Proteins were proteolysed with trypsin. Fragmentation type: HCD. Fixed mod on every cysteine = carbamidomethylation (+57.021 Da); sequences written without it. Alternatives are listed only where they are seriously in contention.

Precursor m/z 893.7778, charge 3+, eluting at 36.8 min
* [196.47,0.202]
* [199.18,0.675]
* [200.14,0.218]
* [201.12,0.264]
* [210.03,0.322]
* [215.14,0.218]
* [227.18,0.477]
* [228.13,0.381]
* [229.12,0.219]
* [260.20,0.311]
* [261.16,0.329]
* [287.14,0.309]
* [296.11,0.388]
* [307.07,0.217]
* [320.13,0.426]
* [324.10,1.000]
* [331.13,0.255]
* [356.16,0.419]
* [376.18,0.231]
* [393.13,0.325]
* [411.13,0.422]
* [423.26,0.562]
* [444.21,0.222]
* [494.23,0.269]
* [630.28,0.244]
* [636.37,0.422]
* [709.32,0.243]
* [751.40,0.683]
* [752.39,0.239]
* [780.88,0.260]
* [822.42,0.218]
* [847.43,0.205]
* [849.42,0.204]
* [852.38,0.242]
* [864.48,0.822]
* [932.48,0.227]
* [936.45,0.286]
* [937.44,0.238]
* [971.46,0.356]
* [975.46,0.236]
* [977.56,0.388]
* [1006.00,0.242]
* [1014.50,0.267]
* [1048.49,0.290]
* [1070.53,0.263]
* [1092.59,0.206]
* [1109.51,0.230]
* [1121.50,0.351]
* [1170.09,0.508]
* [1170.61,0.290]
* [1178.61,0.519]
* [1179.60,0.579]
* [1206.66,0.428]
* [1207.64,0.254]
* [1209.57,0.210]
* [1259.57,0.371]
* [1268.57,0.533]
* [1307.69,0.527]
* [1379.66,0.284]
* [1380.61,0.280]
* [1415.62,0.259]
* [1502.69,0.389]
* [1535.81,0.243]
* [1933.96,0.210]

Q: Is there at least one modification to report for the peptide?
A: No, there is none to report.

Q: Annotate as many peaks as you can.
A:
ion	m/z
y2 +LK	260.20
y3 +Y	423.26
y5 +NV	636.37
y6 +D	751.40
y7 +I	864.48
y8 +I	977.56
y9 +D	1092.59
y10 +N	1206.66
y11 +T	1307.69
y20++	1178.61
b2 +YC	324.10
b3 +S	411.13
b10++	630.28
y17-NH3++	1006.00
y20-NH3++	1170.09
b3-H2O	393.13
a2	296.11
int(TND)	331.13
int(ITND)	444.21
int(NEHL)	494.23

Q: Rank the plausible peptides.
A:
- YCSLQNEHLNITNDIIDNVYLK | 99%

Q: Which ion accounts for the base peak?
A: At m/z 324.10 the ion is b2, which denotes the first 2 residues (YC), charge 1+.

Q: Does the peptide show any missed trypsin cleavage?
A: No missed cleavages.

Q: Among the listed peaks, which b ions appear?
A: b2, b3 and b10.